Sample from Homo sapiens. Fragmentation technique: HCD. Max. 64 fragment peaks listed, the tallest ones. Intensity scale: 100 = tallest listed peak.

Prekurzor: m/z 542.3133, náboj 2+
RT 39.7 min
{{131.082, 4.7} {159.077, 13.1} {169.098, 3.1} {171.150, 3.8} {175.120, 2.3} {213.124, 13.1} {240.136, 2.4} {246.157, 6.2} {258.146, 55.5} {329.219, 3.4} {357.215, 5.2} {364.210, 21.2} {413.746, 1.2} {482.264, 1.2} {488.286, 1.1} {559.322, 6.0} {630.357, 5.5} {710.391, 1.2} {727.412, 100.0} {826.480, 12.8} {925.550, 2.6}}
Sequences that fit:
- SAVVPAALEAR	almost certain, 99%
Calculated mass: 1082.6084 Da | Precursor error: +3.4 ppm | Matched intensity: 94% | Protein: Nucleolar pre-ribosomal-associated protein 1 (URB1, O60287) | Location: 784-794 | Taxon: Homo sapiens | Neutral mass: 1082.612 Da
Marked peaks: a2 131.082; b2 159.077; int(PA) 169.098; y1 175.120; b3-H2O 240.136; y2 246.157; b3 258.146; a4 329.219; b4 357.215; y7²⁺ 364.210; y8²⁺ 413.746; int(PAALE) 482.264; y4 488.286; y5 559.322; y6 630.357; y7-NH3 710.391; y7 727.412; y8 826.480; y9 925.550